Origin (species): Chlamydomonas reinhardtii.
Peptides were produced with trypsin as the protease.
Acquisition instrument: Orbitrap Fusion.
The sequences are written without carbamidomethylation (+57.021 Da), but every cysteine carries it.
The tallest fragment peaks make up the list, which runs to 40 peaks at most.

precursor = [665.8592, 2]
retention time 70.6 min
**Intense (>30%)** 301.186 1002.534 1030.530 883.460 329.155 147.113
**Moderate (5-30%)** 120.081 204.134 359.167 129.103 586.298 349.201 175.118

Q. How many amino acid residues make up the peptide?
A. 13 amino acid residues.

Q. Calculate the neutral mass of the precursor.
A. 1329.704 Da = 2 × (m/z − 1.00728).

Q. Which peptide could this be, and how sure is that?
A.
* RGDIVGVEGFPGK, firm, 99%

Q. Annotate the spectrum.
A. 147.113 is y1 +K | 204.134 is y2 +G | 301.186 is y3 +P | 329.155 is b3 +RGD | 349.201 is b7²⁺ | 883.460 is b9 +EG | 1030.530 is b10 +F | 129.103 is y1-H2O | 1002.534 is a10 | 120.081 is F immonium

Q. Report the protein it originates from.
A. Lysine--tRNA ligase (CHLRE_03g160500v5, A8J7C8), residues 186 to 198.

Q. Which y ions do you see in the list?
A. y1, y2 and y3.

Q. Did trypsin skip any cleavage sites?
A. Total missed: 1 (after R1).

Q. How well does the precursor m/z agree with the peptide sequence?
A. Error in ppm: -0.2 (calculated m/z 665.8593).